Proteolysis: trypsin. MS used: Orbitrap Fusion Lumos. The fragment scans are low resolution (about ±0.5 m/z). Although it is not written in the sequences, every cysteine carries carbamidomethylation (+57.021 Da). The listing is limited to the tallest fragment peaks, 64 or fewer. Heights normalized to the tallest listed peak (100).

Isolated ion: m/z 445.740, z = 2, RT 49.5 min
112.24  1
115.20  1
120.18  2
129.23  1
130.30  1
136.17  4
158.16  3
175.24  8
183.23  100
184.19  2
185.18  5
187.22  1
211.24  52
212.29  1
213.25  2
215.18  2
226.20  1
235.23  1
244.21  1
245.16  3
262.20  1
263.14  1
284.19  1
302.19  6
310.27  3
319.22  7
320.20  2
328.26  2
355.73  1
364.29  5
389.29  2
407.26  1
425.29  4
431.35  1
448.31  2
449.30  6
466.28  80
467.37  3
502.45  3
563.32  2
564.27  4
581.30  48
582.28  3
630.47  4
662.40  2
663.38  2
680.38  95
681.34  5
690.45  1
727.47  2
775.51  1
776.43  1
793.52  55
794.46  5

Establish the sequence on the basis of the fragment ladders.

Precursor: m/z 445.740; charge: 2+; neutral mass: 889.465 Da.

Stepping through the y ions from the C-terminus, beginning from water plus a proton (19.018):
y1 175.24: +156.22 = R
y3 319.22: +143.98 = possibly G + S
y4 466.28: +147.06 = F
y5 581.30: +115.02 = D
y6 680.38: +99.08 = V
y7 793.52: +113.14 = L/I
Difference between MH+ and the last y ion: 96.95 = P

b ladder as read from the N-terminus, with a proton (1.007) as the base:
b2 211.24: +210.23 = possibly L/I + P
b3 310.27: +99.03 = V
b4 425.29: +115.02 = D

What the steps support is PLVDF<gap 143.98>R; they leave the rest open. I and L are not distinguished.

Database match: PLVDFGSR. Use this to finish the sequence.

143.98: GS, 144.053 by calculation
Whole peptide: calculated 889.466 Da, measured 889.465.

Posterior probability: 99%
Fragment assignments:
- 175.24: y1
- 319.22: y3
- 466.28: y4
- 581.30: y5
- 680.38: y6
- 793.52: y7
- 211.24: b2
- 310.27: b3
- 425.29: b4
- 158.16: y1-NH3
- 245.16: y2-NH3
- 302.19: y3-NH3
- 448.31: y4-H2O
- 449.30: y4-NH3
- 564.27: y5-NH3
- 662.40: y6-H2O
- 183.23: a2
- 120.18: imm(F)
- 467.37: y4 isotope
- 582.28: y5 isotope
- 681.34: y6 isotope
- 794.46: y7 isotope